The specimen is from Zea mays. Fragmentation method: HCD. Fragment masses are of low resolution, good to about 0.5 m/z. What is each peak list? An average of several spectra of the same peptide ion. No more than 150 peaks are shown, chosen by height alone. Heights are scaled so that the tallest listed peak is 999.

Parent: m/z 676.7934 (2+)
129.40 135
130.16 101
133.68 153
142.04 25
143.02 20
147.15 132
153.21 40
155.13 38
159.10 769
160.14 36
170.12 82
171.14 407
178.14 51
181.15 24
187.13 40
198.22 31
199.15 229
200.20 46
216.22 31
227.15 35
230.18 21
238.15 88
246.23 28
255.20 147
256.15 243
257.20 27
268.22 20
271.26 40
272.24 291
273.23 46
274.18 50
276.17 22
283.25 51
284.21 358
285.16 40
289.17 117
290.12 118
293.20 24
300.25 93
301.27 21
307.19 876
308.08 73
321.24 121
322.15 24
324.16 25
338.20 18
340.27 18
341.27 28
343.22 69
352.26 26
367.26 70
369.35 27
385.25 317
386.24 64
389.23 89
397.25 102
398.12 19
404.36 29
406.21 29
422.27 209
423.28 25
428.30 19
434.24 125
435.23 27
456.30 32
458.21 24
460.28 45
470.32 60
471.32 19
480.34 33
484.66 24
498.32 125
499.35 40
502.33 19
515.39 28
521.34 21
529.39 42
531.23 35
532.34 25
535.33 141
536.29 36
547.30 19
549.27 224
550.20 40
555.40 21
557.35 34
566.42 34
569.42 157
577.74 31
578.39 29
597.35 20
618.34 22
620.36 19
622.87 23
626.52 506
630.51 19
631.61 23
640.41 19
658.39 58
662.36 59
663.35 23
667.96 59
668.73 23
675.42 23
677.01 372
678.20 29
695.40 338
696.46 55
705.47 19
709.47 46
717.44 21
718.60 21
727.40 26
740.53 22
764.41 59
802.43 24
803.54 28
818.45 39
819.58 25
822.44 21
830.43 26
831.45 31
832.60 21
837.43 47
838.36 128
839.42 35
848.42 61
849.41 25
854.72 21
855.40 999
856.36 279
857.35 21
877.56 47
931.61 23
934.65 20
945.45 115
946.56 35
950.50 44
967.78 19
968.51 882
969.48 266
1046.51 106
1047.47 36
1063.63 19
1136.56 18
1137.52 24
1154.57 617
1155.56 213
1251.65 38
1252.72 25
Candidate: TPWLC[Carbamidomethyl]C[Carbamidomethyl]LDC[Carbamidomethyl]K [almost certain]
Modified residues: carbamidomethylation on C5, carbamidomethylation on C6 and carbamidomethylation on C9 | Molecular formula: C57H89N15O17S3 | Theoretical neutral mass: 1351.5723 Da | Share of listed intensity explained: 60% | Bonds covered: 9 of 9 | Order not shown by the fragments: none
Peak identities:
mz,ion
147.15,y1
159.10,immonium W
171.14,a2
181.15,b2-H2O
199.15,b2
289.17,y2-H2O
290.12,y2-NH3
307.19,y2
367.26,b3-H2O
385.25,b3
386.24,b3 isotope
422.27,y3
423.28,y3 isotope
470.32,a4
480.34,b4-H2O
498.32,b4
499.35,b4 isotope
535.33,y4
536.29,y4 isotope
626.52,y9++
640.41,b5-H2O
658.39,b5
695.40,y5
696.46,y5 isotope
818.45,b6
819.58,b6 isotope
837.43,y6-H2O
838.36,y6-NH3
839.42,y6-NH3 isotope
855.40,y6
856.36,y6 isotope
950.50,y7-H2O
968.51,y7
969.48,y7 isotope
1046.51,b8
1047.47,b8 isotope
1136.56,y8-H2O
1137.52,y8-NH3
1154.57,y8
1155.56,y8 isotope
1251.65,y9
1252.72,y9 isotope